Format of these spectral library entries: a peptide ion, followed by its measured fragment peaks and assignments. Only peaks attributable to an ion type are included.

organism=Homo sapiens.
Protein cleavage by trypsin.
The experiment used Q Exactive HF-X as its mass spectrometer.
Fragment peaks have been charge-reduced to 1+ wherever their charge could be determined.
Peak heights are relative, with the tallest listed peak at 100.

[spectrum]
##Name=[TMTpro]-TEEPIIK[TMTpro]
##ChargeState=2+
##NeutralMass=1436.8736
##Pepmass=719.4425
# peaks
m/z 305.214 intensidad 72 <tag ion>
m/z 406.262 intensidad 14 <b1>
m/z 451.321 intensidad 100 <y1>
m/z 535.306 intensidad 19 <b2>
m/z 564.405 intensidad 47 <y2>
m/z 636.350 intensidad 9 <a3>
m/z 664.349 intensidad 36 <b3>
m/z 774.542 intensidad 11 <y4>
m/z 874.486 intensidad 7 <b5>
Confidence: 95%

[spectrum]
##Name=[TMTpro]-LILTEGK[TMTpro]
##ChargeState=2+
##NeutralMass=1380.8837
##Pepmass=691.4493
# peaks
m/z 305.214 intensidad 45 <tag ion>
m/z 390.304 intensidad 39 <a1>
m/z 418.299 intensidad 100 <b1>
m/z 451.320 intensidad 35 <y1>
m/z 503.388 intensidad 10 <a2>
m/z 508.342 intensidad 38 <y2>
m/z 531.383 intensidad 63 <b2>
m/z 619.378 intensidad 5 <y3-H2O>
m/z 637.385 intensidad 22 <y3>
m/z 644.468 intensidad 39 <b3>
m/z 727.504 intensidad 6 <b4-H2O>
m/z 738.433 intensidad 33 <y4>
m/z 745.516 intensidad 17 <b4>
m/z 846.563 intensidad 4 <a5>
m/z 851.516 intensidad 32 <y5>
m/z 856.550 intensidad 6 <b5-H2O>
m/z 874.558 intensidad 15 <b5>
m/z 931.582 intensidad 6 <b6>
m/z 964.601 intensidad 20 <y6>
m/z 1381.895 intensidad 46 <precursor>
Confidence: 90%
Alternative assignments: [TMTpro]-LLLTEGK[TMTpro] [5%]

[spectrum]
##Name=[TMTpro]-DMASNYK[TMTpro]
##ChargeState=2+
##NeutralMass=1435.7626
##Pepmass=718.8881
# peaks
m/z 136.076 intensidad 5 <imm. Y>
m/z 305.214 intensidad 29 <tag ion>
m/z 420.242 intensidad 100 <b1>
m/z 451.321 intensidad 56 <y1>
m/z 523.288 intensidad 18 <a2>
m/z 551.283 intensidad 53 <b2>
m/z 594.325 intensidad 16 <a3>
m/z 614.384 intensidad 49 <y2>
m/z 622.320 intensidad 56 <b3>
m/z 681.356 intensidad 12 <a4>
m/z 691.342 intensidad 10 <b4-H2O>
m/z 709.352 intensidad 31 <b4>
m/z 711.403 intensidad 3 <y3-NH3>
m/z 728.427 intensidad 28 <y3>
m/z 795.399 intensidad 10 <a5>
m/z 805.385 intensidad 9 <b5-H2O>
m/z 815.459 intensidad 42 <y4>
m/z 823.394 intensidad 67 <b5>
m/z 886.497 intensidad 19 <y5>
m/z 958.464 intensidad 26 <a6>
m/z 986.458 intensidad 32 <b6>
m/z 1017.538 intensidad 29 <y6>
m/z 1436.773 intensidad 71 <precursor>
Confidence: 99%

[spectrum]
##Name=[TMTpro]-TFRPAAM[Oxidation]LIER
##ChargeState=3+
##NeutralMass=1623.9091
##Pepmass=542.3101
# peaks
m/z 112.087 intensidad 17 <imm. R-NH3>
m/z 120.081 intensidad 21 <imm. F>
m/z 158.092 intensidad 15 <y1-NH3>
m/z 175.119 intensidad 100 <y1>
m/z 287.136 intensidad 10 <y2-NH3>
m/z 304.162 intensidad 7 <y2>
m/z 406.262 intensidad 20 <b1>
m/z 525.337 intensidad 6 <a2>
m/z 530.329 intensidad 14 <y4>
m/z 548.299 intensidad 16 <b7²⁺>
m/z 553.333 intensidad 9 <b2>
m/z 613.367 intensidad 15 <y5-CH4SO>
m/z 681.437 intensidad 9 <a3>
m/z 684.404 intensidad 21 <y6-CH4SO>
m/z 692.406 intensidad 14 <b3-NH3>
m/z 709.431 intensidad 23 <b3>
m/z 755.442 intensidad 13 <y7-CH4SO>
m/z 789.459 intensidad 9 <b4-NH3>
m/z 852.494 intensidad 93 <y8-CH4SO>
m/z 920.564 intensidad 8 <a6>
m/z 948.559 intensidad 10 <b6>
m/z 1031.596 intensidad 16 <b7-CH4SO>
m/z 1144.681 intensidad 23 <b8-CH4SO>
m/z 1257.766 intensidad 11 <b9-CH4SO>
m/z 1624.917 intensidad 12 <precursor>
Confidence: 99%